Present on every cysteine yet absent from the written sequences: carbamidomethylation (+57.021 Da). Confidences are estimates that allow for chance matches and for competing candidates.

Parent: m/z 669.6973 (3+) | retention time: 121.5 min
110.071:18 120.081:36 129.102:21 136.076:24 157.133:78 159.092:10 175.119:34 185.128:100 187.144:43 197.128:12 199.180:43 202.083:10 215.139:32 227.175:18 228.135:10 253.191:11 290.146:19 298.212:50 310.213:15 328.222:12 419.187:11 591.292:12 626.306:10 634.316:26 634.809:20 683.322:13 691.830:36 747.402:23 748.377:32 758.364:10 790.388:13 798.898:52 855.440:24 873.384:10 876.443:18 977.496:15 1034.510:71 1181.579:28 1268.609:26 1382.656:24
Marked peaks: 120.081 (F immonium); 157.133 (a2); 175.119 (y1); 185.128 (b2); 187.144 (int IT-CO); 197.128 (int IT-H2O); 199.180 (int LI-CO); 202.083 (int NS); 215.139 (int IT); 227.175 (int LI); 228.135 (int LN); 290.146 (y2); 298.212 (b3); 310.213 (int IIT-H2O); 328.222 (int IIT); 419.187 (y3); 591.292 (y10++); 634.316 (y5); 634.809 (y11++); 683.322 (y12-NH3++); 691.830 (y12++); 747.402 (y6); 748.377 (y13++); 790.388 (y14-NH3++); 798.898 (y14++); 855.440 (y15++); 876.443 (y7); 977.496 (y8); 1034.510 (y9); 1181.579 (y10); 1268.609 (y11); 1382.656 (y12)
Candidate: ALIITLNSFGTELSKEDR 0.99
PTMs: none; Error: +0.8 ppm; Share of listed intensity explained: 89%; Protein: V-type proton ATPase subunit d 2 (Atp6v0d2, Q80SY3); Protein positions: 220-237; Organism: Mus musculus; Measured neutral mass: 2006.070 Da; Order taken from the database: A1-L2, S14-K15

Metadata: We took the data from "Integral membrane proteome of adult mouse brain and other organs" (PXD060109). Organism(s): Mus musculus. The sample: genotype: wild type; material: kidney; extract: integral membrane fraction (carbonate-extracted); time: adult. Digestion of the proteins employed trypsin.